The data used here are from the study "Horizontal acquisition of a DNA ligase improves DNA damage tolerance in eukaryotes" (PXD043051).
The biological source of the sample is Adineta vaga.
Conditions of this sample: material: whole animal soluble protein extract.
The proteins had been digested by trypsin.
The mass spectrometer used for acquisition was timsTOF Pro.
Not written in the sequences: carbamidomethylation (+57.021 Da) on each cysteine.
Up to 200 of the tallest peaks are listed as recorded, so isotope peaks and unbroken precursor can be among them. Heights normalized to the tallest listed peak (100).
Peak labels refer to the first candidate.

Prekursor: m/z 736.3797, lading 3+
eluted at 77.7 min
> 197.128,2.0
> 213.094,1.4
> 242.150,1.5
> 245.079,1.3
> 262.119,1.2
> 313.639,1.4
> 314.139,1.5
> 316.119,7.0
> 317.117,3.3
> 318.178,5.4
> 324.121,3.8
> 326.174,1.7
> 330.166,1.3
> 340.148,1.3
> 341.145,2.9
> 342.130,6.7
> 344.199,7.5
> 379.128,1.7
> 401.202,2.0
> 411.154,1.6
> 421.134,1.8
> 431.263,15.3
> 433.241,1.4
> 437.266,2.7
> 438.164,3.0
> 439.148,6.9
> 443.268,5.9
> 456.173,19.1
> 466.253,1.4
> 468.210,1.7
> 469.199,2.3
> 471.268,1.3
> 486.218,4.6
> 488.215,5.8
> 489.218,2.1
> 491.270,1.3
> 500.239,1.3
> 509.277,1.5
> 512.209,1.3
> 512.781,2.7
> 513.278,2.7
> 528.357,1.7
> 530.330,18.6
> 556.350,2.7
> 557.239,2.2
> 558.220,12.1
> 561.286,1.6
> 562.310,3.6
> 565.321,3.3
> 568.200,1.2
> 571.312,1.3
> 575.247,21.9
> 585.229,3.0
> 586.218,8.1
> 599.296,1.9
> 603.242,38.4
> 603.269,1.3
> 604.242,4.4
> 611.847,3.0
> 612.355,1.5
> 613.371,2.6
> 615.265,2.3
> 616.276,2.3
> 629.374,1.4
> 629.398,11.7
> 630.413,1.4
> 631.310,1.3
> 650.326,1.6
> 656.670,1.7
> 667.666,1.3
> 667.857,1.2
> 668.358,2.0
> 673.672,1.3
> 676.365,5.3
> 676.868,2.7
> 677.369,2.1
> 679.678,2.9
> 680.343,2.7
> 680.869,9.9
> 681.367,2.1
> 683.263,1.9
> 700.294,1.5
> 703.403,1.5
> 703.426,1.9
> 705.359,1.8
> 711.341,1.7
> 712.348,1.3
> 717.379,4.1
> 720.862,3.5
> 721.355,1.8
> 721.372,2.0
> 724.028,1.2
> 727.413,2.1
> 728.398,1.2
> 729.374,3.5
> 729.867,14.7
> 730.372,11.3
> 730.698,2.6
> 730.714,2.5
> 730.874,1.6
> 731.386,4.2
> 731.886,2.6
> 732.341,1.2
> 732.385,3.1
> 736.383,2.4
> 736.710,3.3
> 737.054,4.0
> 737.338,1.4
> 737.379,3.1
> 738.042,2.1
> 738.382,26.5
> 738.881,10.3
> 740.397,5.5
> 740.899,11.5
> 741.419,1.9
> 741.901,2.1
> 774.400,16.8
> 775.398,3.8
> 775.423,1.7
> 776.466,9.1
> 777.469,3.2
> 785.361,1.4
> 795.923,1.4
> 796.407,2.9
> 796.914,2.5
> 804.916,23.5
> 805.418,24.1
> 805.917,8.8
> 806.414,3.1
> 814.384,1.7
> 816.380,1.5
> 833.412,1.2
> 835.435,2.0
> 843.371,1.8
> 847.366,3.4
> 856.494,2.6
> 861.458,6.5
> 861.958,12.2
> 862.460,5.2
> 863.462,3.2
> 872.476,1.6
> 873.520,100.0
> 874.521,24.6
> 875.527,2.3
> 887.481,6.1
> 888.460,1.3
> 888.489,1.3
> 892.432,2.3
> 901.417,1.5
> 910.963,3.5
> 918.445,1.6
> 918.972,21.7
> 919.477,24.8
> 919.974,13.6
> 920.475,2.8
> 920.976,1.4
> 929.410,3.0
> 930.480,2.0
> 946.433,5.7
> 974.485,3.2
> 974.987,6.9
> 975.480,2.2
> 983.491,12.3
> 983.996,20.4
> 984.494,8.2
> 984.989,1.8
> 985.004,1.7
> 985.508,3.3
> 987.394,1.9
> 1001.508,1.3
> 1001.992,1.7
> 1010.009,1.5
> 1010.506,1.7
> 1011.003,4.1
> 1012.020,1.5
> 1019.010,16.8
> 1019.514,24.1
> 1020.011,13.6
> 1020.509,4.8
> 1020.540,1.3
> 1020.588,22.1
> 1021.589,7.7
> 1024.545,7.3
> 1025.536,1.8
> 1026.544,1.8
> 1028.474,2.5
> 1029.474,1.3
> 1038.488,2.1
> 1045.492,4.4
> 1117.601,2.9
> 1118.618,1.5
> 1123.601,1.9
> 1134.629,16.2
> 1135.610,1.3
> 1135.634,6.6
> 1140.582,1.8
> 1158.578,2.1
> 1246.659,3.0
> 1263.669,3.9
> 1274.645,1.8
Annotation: 717.379 y5, 774.400 y6, 887.481 y7, 1024.545 y8, 512.781 y8(2+), 562.310 y9(2+), 611.847 y10(2+), 676.365 y11(2+), 740.397 y12(2+), 804.916 y13(2+), 861.458 y14(2+), 918.972 y15(2+), 983.491 y16(2+), 1019.010 y17(2+), 679.678 y17(3+), 242.150 b3, 486.218 b5, 667.857 y11-NH3(2+), 731.386 y12-H2O(2+), 796.407 y13-NH3(2+), 974.485 y16-H2O(2+), 974.987 y16-NH3(2+), 1010.009 y17-H2O(2+), 468.210 b5-H2O, 736.383 p(3+), 500.239 int IEQE, 513.278 y8(2+) M+1, 676.868 y11(2+) M+1, 677.369 y11(2+) M+2, 731.886 y12-H2O(2+) M+1, 732.385 y12-H2O(2+) M+2, 775.398 y6 M+1, 796.914 y13-NH3(2+) M+1, 805.418 y13(2+) M+1, 805.917 y13(2+) M+2, 806.414 y13(2+) M+3, 861.958 y14(2+) M+1, 862.460 y14(2+) M+2, 888.489 y7 M+1, 919.477 y15(2+) M+1, 919.974 y15(2+) M+2, 920.475 y15(2+) M+3, 983.996 y16(2+) M+1, 984.494 y16(2+) M+2, 984.989 y16(2+) M+3, 985.004 y16(2+) M+3, 1010.506 y17-H2O(2+) M+1, 1019.514 y17(2+) M+1, 1020.011 y17(2+) M+2, 1020.509 y17(2+) M+3
Peptide: GLAEDIEQEVVHIGWNNKR, firm, 99%
Chemical formula: C96H151N29O31; Explained intensity: 34%; Cleavages seen: 13 of 18; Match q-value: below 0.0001; Neutral mass: 2206.117 Da